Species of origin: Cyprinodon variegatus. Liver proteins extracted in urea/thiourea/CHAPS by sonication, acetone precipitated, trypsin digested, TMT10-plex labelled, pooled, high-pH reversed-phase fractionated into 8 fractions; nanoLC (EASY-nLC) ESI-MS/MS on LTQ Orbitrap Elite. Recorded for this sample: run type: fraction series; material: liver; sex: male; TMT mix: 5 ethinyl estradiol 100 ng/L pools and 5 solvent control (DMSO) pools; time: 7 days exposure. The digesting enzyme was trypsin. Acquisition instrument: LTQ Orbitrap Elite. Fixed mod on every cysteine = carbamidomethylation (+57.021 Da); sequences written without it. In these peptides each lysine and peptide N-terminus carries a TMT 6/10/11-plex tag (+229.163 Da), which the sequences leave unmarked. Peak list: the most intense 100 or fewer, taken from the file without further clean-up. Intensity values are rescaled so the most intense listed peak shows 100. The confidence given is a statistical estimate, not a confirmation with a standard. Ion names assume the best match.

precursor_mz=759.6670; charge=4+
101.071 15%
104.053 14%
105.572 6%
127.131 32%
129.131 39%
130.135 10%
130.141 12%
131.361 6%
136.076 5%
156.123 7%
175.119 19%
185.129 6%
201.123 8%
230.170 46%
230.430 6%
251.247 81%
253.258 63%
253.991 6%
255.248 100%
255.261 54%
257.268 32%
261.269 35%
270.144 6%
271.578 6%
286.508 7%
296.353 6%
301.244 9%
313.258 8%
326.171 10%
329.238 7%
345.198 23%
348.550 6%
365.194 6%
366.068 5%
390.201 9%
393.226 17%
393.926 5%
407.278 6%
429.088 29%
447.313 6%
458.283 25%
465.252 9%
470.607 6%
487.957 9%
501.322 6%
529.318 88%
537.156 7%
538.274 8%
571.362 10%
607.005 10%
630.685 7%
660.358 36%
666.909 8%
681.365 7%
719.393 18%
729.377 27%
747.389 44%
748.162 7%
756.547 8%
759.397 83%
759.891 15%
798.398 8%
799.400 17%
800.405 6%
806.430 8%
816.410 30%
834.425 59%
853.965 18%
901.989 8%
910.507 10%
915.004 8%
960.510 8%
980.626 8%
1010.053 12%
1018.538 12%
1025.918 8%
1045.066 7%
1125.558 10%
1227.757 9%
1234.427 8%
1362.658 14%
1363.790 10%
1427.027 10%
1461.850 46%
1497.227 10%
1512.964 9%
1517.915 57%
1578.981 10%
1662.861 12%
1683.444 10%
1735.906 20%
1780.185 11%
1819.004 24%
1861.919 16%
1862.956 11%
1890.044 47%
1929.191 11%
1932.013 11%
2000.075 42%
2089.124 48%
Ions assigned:
| m/z | ion |
|---|---|
| 101.071 | immonium Q |
| 104.053 | immonium M |
| 127.131 | reporter ion |
| 129.131 | reporter ion |
| 130.135 | reporter ion |
| 130.141 | reporter ion |
| 175.119 | y1 |
| 230.170 | intact tag |
| 345.198 | b1 |
| 458.283 | b2 |
| 487.957 | y7^3 |
| 501.322 | a3 |
| 529.318 | b3 |
| 607.005 | y10^3 |
| 630.685 | y11^3 |
| 660.358 | b4 |
| 666.909 | y6^2 |
| 719.393 | a5 |
| 729.377 | b5-H2O |
| 747.389 | b5 |
| 806.430 | a6 |
| 816.410 | b6-H2O |
| 834.425 | b6 |
| 1018.538 | b8 |
| 1045.066 | y13^2 |
| 1461.850 | y7 |
| 1819.004 | y10 |
| 1890.044 | y11 |
| 2000.075 | y12-H2O |
| 2089.124 | y13 |
Likeliest peptide: DIAMSSLAQAIEDEKKEQWR
Confidence in the match: 99%
Error: +0.8 ppm; Share of listed intensity explained: 43%; Bond coverage: 13 of 19; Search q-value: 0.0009; Protein match: ATP synthase subunit b (A0A3Q2CIH7); Taxon: Cyprinodon variegatus; Neutral mass: 3034.639 Da